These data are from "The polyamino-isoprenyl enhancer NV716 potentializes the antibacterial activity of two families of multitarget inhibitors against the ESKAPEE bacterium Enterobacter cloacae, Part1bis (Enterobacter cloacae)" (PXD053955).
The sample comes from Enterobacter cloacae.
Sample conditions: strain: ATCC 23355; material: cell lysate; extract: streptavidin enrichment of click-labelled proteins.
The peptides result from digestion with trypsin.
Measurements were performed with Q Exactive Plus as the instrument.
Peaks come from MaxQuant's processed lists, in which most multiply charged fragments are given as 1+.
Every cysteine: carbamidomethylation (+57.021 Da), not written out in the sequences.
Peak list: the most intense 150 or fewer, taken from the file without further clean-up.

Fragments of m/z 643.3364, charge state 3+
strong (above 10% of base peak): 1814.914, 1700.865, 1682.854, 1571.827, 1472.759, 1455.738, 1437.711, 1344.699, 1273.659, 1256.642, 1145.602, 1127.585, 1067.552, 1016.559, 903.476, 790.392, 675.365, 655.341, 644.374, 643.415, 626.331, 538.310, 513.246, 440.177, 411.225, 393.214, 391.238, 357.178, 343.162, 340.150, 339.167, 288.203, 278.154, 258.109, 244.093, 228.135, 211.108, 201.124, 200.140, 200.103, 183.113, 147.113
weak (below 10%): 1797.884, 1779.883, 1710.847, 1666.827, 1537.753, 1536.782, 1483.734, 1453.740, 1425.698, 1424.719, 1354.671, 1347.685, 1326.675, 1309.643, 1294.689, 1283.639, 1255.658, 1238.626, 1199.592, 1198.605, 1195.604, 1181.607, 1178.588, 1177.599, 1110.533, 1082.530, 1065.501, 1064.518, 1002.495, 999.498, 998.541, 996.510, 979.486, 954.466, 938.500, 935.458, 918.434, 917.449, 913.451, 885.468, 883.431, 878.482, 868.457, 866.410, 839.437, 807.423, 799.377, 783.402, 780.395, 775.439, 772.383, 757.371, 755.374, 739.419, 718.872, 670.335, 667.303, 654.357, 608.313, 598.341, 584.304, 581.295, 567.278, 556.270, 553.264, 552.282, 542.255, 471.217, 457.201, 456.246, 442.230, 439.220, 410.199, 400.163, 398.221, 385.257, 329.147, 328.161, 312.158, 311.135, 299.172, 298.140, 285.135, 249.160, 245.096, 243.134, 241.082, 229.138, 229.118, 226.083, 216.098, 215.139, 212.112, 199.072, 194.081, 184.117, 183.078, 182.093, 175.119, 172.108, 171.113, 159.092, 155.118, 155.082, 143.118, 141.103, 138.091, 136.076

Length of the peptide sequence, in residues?
It contains 16 residues.

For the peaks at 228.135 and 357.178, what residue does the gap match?
Subtraction gives 129.043, which matches the residue mass of glutamate (E) (129.043).

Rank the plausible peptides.
LNEVQAQELIDHFIMK (confidence 0.99)

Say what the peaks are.
y1 147.113, y2 278.154, y3 391.238, y4 538.310, y5 675.365, y6 790.392, y7 903.476, y8 1016.559, y9 1145.602, y10 1273.659, y11 1344.699, y12 1472.759, y13 1571.827, y14 1700.865, y15 1814.914, b2 228.135, b3 357.178, b4 456.246, b5 584.304, b6 655.341, b7 783.402, b13 1537.753, y6-H2O 772.383, y7-H2O 885.468, y9-H2O 1127.585, y10-H2O 1255.658, y10-NH3 1256.642, y12-NH3 1455.738, y14-H2O 1682.854, y15-NH3 1797.884, b2-NH3 211.108, b3-H2O 339.167, b3-NH3 340.150, b4-NH3 439.220, b5-NH3 567.278, a2 200.140, internal QA-CO 172.108, internal QA 200.103, internal EV-CO 201.124, internal EL-CO 215.139, internal NE-CO 216.098, internal NE-H2O 226.083, internal EV 229.118, internal EL 243.134, internal NE 244.093, internal QE 258.109, internal HF 285.135, internal VQA 299.172, internal AQE-H2O 311.135, internal QAQ 328.161, internal AQE 329.147, internal NEV 343.162, internal HFI 398.221, internal DHF 400.163, internal AQEL 442.230, internal QAQE 457.201, internal NEVQ 471.217, internal IDHF 513.246, b2-NH3+i 212.112, b2+i 229.138, internal NE+i 245.096

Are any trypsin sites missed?
The peptide contains none.